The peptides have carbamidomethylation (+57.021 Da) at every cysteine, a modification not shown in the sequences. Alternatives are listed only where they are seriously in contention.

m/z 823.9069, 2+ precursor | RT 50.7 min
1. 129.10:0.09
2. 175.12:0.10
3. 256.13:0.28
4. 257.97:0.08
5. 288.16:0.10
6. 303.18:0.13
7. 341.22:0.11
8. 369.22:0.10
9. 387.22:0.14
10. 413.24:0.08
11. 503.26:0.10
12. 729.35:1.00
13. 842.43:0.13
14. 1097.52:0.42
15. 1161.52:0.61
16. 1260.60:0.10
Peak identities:
mz,ion
175.12,y1 +R
303.18,y2 +Q
503.26,y4 +AE
729.35,y6 +PE
842.43,y7 +I
1161.52,y10 +GM[Oxidation]D
1260.60,y11 +V
387.22,b4
1097.52,y10-CH4SO
256.13,b3-H2O
369.22,b4-H2O
288.16,internal SSL
Putative IDs: {"VSSLVGM[Oxidation]DIPEAEQR": 0.99}
Monoisotopic mass: 1645.7981 Da; Mass error: +0.7 ppm; Explained intensity: 90%; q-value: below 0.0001; Residues whose order the peaks leave open: V1-L4, G6-D8, P10-E11, A12-E13

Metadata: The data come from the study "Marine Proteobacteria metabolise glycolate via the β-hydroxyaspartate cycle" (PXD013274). Sample origin: Paracoccus denitrificans PD1222. Experimental condition: strain: PD1222; material: cells; time: mid-exponential phase; extract: SDS lysate, tryptic peptides (SP3). Digestion: trypsin. Tandem mass spectra were obtained on Q Exactive.